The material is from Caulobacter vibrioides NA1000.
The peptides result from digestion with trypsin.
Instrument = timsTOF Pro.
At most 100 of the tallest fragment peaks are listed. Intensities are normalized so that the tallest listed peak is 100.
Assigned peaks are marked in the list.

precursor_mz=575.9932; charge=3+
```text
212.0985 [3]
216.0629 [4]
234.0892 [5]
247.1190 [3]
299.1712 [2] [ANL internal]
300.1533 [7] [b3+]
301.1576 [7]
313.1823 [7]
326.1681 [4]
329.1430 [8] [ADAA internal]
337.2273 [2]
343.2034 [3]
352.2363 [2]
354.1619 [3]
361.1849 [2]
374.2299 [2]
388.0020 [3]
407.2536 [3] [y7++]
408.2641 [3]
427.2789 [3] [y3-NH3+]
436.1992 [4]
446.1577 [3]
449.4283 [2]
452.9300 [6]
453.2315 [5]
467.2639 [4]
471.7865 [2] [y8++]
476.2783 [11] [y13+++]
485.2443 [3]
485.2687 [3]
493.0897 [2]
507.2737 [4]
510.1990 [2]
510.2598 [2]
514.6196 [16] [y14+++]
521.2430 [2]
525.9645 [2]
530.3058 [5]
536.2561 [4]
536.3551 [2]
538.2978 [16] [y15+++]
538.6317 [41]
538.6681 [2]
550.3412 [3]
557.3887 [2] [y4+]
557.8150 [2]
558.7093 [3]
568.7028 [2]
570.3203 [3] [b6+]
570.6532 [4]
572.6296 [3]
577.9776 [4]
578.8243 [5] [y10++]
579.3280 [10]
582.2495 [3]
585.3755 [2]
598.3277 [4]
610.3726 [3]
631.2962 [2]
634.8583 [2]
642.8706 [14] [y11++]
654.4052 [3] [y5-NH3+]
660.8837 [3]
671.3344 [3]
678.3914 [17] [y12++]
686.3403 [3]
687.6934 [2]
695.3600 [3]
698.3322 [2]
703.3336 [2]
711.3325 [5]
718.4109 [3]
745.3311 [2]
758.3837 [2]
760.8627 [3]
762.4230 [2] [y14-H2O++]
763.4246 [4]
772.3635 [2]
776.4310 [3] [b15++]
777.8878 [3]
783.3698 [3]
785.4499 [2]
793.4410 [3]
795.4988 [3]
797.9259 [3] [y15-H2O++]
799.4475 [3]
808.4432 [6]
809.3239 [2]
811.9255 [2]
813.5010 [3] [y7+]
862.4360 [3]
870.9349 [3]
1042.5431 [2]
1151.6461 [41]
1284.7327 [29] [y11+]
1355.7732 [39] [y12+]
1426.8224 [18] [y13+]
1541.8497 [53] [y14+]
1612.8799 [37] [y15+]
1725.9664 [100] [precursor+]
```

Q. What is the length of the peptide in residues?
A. The peptide is 16 residues long.

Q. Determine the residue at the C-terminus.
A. The residue is arginine (R).

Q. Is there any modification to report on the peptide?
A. No reportable modification.

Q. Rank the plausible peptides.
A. IADAAKVDEAANLLRR - 0.99